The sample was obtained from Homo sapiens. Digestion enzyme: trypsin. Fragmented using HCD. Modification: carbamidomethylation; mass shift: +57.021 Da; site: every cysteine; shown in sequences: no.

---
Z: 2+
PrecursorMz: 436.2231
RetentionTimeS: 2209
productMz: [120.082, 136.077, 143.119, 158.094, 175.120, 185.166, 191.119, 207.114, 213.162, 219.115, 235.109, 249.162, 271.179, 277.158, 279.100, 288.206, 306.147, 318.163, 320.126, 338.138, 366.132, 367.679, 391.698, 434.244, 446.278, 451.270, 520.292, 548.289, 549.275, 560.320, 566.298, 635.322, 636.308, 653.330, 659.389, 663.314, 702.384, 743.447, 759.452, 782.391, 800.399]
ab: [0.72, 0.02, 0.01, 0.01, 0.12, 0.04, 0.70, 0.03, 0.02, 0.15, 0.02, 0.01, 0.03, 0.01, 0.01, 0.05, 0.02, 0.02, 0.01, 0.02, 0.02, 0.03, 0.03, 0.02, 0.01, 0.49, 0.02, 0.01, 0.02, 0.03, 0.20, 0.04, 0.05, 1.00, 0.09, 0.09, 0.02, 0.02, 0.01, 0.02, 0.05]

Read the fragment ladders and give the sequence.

Neutral mass 870.432 Da (precursor m/z 436.2231, 2+).

Take water plus a proton (19.018) as the start and read the y series from the C-terminus:
y1 175.120: +156.102 = R
y2 288.206: +113.086 = L/I
y3 451.270: +163.064 = Y
y4 566.298: +115.028 = perhaps D
y5 653.330: +87.032 = S
y6 800.399: +147.069 = F
Delta (MH+ - last y): 71.04 = A

b ladder from the N-terminus, baseline proton = 1.007:
b2 219.115: +218.108 = tentatively A + F, order unknown
b3 306.147: +87.032 = S

Partial sequence: AFS<115.028>YLR. I and L are not distinguished.

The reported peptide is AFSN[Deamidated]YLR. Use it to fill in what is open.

115.028 = N[Deamidated] (calculated 115.027)
Whole peptide: calculated 870.424 Da, measured 870.432.

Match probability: 0.99
Fragment annotation: 175.120 -> y1; 288.206 -> y2; 451.270 -> y3; 566.298 -> y4; 653.330 -> y5; 800.399 -> y6; 219.115 -> b2; 306.147 -> b3; 158.094 -> y1-17; 271.179 -> y2-17; 434.244 -> y3-17; 548.289 -> y4-18; 549.275 -> y4-17; 635.322 -> y5-18; 636.308 -> y5-17; 318.163 -> y5-18^2+; 782.391 -> y6-18; 391.698 -> y6-18^2+; 191.119 -> a2; 207.114 -> int FS-28; 235.109 -> int FS; 249.162 -> int YL-28; 277.158 -> int YL; 279.100 -> int N[Deamidated]Y; 366.132 -> int SN[Deamidated]Y; 120.082 -> F immonium; 136.077 -> Y immonium